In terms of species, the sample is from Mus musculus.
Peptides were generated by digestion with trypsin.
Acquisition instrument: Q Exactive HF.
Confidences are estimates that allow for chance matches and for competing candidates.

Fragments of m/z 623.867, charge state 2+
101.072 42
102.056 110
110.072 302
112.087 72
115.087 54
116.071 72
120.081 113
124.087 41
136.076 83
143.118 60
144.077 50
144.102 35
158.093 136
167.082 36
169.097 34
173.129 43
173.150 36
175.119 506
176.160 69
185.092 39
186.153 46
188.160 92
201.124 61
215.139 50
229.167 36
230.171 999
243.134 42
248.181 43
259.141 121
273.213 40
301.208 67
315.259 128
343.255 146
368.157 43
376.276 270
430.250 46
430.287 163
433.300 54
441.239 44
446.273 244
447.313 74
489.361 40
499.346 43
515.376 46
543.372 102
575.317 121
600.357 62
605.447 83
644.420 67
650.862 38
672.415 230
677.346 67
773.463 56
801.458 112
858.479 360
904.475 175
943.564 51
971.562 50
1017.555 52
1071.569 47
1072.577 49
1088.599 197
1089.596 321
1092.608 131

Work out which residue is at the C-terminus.
Arginine (R).

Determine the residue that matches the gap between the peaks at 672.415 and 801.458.
The residue matching the gap of 129.043 is glutamate (E), residue mass 129.043.

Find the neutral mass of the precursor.
That works out to 1245.719 Da: (m/z − 1.00728) × 2.

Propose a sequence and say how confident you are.
(+229.16)-LSLEEGLTR
How sure: near certain
Other possibilities: none in contention

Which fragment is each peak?
102.056: imm(E) | 112.087: imm(R-NH3) | 158.093: y1-NH3 | 175.119: y1 | 230.171: intact tag | 259.141: y2-NH3 | 315.259: a1 | 343.255: b1 | 430.287: b2 | 446.273: y4 | 515.376: a3 | 543.372: b3 | 575.317: y5 | 644.420: a4 | 672.415: b4 | 773.463: a5 | 801.458: b5 | 858.479: b6 | 904.475: y8 | 943.564: a7 | 971.562: b7